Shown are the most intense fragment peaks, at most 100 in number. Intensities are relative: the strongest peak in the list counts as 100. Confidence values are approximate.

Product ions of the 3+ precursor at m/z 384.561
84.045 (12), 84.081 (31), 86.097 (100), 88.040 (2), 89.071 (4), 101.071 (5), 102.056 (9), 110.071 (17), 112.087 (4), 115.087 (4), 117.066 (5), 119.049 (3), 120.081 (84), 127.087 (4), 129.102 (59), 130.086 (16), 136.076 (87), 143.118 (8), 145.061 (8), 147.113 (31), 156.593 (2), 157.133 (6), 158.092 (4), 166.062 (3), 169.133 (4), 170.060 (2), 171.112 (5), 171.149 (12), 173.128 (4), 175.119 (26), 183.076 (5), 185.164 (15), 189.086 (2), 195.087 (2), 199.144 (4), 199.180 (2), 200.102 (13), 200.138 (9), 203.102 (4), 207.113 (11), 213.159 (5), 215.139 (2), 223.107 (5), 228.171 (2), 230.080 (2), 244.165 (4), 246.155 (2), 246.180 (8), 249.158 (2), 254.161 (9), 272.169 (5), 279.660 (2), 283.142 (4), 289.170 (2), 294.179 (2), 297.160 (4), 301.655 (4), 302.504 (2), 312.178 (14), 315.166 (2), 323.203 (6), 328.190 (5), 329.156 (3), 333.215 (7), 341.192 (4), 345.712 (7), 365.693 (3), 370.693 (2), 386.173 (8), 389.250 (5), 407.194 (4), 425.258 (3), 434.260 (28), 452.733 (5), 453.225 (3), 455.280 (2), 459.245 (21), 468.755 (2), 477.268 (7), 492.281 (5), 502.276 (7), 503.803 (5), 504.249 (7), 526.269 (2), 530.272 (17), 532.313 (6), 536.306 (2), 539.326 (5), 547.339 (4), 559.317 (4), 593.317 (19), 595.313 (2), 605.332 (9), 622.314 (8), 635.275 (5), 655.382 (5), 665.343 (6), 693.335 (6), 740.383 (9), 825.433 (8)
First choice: VVKDYITSVK (near certain)
Formula: C53H90N12O16; Calculated mass: 1150.6598 Da; Matched intensity: 43%; From protein: Uridine 5'-monophosphate synthase (100123466, A0A7M7GGZ4); Taxon: Nasonia vitripennis; Measured neutral mass: 1150.661 Da
Assigned peaks: 84.08 (K-NH3 immonium), 86.10 (L/I immonium), 88.04 (D immonium), 129.10 (y1-H2O), 130.09 (y1-NH3), 136.08 (Y immonium), 147.11 (y1), 171.15 (a2), 199.14 (b2), 228.17 (y2-H2O), 246.18 (y2), 333.22 (y3), 407.19 (internal KDY), 434.26 (y4), 468.76 (y8-NH3++), 477.27 (y8++), 547.34 (y5), 605.33 (b5), 825.43 (y7)

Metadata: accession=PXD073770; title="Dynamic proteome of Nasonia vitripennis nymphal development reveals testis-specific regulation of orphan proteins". The sample was prepared from Nasonia vitripennis. Peptides were generated by digestion with trypsin. Analysis was carried out on Q Exactive HF.